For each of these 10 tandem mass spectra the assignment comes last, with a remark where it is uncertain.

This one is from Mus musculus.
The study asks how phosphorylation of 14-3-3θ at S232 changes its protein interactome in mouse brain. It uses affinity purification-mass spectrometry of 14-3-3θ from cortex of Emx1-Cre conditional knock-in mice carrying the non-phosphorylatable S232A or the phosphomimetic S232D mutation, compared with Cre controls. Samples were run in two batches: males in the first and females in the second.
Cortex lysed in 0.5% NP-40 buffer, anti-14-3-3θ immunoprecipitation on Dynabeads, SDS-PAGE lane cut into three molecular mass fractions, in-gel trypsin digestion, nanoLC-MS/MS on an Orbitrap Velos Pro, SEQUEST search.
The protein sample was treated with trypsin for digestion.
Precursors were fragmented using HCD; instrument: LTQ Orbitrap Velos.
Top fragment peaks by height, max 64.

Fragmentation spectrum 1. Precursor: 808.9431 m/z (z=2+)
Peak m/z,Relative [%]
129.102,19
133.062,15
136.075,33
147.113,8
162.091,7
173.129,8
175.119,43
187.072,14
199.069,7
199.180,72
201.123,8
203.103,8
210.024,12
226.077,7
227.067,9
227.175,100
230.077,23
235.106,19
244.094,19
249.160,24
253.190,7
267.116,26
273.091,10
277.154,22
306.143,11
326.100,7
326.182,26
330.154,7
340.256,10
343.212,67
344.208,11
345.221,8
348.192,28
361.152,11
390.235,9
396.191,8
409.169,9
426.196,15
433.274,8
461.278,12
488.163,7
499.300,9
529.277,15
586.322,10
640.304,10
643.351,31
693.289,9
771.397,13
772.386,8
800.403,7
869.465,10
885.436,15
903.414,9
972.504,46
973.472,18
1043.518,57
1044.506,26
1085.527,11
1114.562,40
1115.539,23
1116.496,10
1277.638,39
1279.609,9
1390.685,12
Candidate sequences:
#1 LLIYAASNQGSGVPAR (confidence 99%)
Elemental formula: C71H117N21O22
Assignments: 136.075 imm(Y) | 175.119 y1 | 199.180 a2 | 227.175 b2 | 235.106 internal YA | 249.160 internal IY-CO | 277.154 internal IY | 306.143 internal YAA | 326.182 y3-NH3 | 340.256 b3 | 343.212 y3 | 348.192 internal IYA | 390.235 internal LIY | 461.278 internal LIYA | 499.300 y5 | 586.322 y6 | 643.351 y7 | 771.397 y8 | 885.436 y9 | 972.504 y10 | 1043.518 y11 | 1114.562 y12 | 1277.638 y13 | 1390.685 y14

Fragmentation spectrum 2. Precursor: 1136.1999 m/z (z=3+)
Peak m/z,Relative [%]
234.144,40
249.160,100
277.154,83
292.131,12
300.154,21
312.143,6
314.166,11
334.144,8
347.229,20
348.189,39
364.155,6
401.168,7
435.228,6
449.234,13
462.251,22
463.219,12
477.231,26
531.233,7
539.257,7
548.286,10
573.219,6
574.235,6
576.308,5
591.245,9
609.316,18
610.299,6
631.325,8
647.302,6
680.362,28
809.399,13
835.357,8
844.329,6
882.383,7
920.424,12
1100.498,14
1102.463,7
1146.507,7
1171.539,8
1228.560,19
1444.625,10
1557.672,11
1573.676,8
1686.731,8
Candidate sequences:
#1 YLAEVAC(cam)GDDRKQTIENSQGAYQEAFDISK (confidence 90%)
Elemental formula: C145H224N40O53S
Assignments: 234.144 y2 | 249.160 a2 | 277.154 b2 | 300.154 internal AEV | 347.229 y3 | 348.189 b3 | 449.234 a4 | 462.251 y4 | 463.219 internal FDIS | 477.231 b4 | 576.308 b5 | 609.316 y5 | 680.362 y6 | 809.399 y7 | 835.357 y15-NH3++ | 920.424 y8-NH3 | 1100.498 y9 | 1171.539 y10 | 1228.560 y11 | 1686.731 y15

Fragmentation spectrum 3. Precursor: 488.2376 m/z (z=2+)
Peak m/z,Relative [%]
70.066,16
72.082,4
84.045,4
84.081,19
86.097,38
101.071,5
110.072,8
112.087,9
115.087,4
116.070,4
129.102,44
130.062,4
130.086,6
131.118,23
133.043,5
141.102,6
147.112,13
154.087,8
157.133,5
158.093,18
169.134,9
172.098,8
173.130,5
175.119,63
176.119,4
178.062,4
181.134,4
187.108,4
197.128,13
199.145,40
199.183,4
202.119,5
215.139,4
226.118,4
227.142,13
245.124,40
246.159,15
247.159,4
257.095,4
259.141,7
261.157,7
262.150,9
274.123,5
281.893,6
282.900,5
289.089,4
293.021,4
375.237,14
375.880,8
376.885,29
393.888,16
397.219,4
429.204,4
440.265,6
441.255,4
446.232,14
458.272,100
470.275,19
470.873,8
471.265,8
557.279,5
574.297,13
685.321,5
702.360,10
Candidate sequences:
#1 LC(cam)QQAEAR (confidence 95%)
Elemental formula: C38H66N14O14S
Assignments: 84.045 imm(E-H2O) | 86.097 imm(L/I) | 101.071 imm(Q) | 112.087 imm(R-NH3) | 133.043 imm(C(cam)) | 158.093 y1-NH3 | 175.119 y1 | 246.159 y2 | 274.123 b2 | 429.204 y4-NH3 | 446.232 y4 | 557.279 y5-NH3 | 574.297 y5 | 685.321 y6-NH3 | 702.360 y6

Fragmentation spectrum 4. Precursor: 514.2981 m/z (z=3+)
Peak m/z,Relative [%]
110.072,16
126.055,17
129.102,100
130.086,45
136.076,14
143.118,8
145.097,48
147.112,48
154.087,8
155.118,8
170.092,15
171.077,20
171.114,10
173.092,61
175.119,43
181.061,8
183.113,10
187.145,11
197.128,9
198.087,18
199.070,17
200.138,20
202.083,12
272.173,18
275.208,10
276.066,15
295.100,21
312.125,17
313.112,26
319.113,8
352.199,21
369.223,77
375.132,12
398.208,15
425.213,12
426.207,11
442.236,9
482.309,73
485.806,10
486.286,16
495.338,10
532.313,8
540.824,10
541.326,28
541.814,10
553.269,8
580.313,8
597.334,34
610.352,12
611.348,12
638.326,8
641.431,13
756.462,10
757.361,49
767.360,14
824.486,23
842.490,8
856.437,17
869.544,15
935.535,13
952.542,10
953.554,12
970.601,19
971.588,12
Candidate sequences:
#1 QSNIQTLDRPIKK (confidence 90%)
Elemental formula: C66H117N21O21
Assignments: 129.102 y1-H2O | 130.086 y1-NH3 | 147.112 y1 | 198.087 b2-H2O | 199.070 b2-NH3 | 275.208 y2 | 312.125 b3-H2O | 313.112 b3-NH3 | 425.213 b4-H2O | 426.207 b4-NH3 | 485.806 y8++ | 495.338 internal RPIK | 540.824 y9-H2O++ | 541.326 y9-NH3++ | 553.269 b5-H2O | 756.462 y6 | 869.544 y7 | 970.601 y8

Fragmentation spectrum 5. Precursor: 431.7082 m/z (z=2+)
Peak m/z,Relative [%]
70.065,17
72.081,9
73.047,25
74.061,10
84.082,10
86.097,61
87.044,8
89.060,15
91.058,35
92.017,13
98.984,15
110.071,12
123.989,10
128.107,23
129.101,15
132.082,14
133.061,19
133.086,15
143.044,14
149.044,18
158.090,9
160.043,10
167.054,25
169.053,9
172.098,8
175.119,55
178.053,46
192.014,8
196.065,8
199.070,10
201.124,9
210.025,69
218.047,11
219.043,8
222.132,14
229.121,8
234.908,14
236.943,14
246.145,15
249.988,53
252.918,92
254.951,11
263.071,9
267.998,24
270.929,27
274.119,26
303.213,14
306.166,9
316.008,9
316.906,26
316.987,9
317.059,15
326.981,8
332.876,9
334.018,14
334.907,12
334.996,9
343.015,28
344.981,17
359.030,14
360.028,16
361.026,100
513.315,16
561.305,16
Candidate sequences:
#1 M(ox)DSPQIR (confidence 90%)
Elemental formula: C34H59N11O13S
Assignments: 70.065 imm(P) | 86.097 imm(L/I) | 158.090 y1-NH3 | 175.119 y1 | 199.070 b2-CH4SO | 263.071 b2 | 513.315 y4

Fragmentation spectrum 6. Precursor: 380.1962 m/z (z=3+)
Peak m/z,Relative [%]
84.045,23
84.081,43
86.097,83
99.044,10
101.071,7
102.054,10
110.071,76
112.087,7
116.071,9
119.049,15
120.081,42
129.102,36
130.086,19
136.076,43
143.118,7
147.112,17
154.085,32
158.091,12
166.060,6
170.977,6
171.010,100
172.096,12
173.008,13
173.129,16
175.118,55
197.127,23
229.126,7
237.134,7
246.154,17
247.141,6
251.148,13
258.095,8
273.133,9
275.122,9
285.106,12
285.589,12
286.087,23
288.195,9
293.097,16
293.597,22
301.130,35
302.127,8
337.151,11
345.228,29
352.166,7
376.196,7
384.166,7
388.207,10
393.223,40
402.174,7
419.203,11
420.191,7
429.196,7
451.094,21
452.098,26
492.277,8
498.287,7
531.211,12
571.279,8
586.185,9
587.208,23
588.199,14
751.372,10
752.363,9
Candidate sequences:
#1 LHHYQDGIR (confidence 85%)
Elemental formula: C50H75N17O14
Assignments: 84.045 imm(Q-NH3) | 86.097 imm(L/I) | 101.071 imm(Q) | 110.071 imm(H) | 112.087 imm(R-NH3) | 136.076 imm(Y) | 158.091 y1-NH3 | 175.118 y1 | 251.148 b2 | 345.228 y3 | 376.196 y6++ | 388.207 b3 | 571.279 y5-NH3 | 751.372 y6

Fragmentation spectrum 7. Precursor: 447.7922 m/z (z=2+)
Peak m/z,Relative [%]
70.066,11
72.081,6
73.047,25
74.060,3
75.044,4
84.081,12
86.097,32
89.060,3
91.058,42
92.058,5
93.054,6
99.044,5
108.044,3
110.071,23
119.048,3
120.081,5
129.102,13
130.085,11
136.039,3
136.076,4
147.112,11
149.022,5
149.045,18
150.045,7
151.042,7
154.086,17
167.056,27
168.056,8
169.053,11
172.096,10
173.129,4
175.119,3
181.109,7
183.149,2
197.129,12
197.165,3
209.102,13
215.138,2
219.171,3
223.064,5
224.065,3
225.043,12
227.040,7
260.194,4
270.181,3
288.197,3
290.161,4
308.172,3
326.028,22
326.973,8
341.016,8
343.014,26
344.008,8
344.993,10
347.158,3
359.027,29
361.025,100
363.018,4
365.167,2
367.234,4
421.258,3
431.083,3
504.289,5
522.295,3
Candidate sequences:
#1 HAVLTLLK (confidence 80%)
Assignments: 72.081 imm(V) | 74.060 imm(T) | 84.081 imm(K-NH3) | 86.097 imm(L/I) | 110.071 imm(H) | 129.102 y1-H2O | 130.085 y1-NH3 | 147.112 y1 | 181.109 a2 | 209.102 b2 | 260.194 y2 | 290.161 b3-H2O | 308.172 b3 | 421.258 b4 | 504.289 b5-H2O | 522.295 b5

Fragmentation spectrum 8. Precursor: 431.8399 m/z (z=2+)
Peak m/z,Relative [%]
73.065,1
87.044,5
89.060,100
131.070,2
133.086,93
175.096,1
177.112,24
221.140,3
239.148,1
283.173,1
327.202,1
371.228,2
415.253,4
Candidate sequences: unassigned

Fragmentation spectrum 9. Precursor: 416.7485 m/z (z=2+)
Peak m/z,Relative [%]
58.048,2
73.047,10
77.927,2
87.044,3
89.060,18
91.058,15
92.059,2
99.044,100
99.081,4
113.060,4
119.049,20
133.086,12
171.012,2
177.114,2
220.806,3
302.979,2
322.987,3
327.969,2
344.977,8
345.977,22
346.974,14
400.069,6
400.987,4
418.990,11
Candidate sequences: no reliable match

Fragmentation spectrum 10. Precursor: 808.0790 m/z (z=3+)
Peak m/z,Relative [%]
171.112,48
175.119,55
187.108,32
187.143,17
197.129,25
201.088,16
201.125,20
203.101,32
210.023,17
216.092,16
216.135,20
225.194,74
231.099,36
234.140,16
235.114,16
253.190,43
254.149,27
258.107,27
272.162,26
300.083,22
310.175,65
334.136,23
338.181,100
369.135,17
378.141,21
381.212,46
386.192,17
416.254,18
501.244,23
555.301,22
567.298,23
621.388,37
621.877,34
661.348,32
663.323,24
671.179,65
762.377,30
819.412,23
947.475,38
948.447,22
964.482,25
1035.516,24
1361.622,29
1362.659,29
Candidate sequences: unknown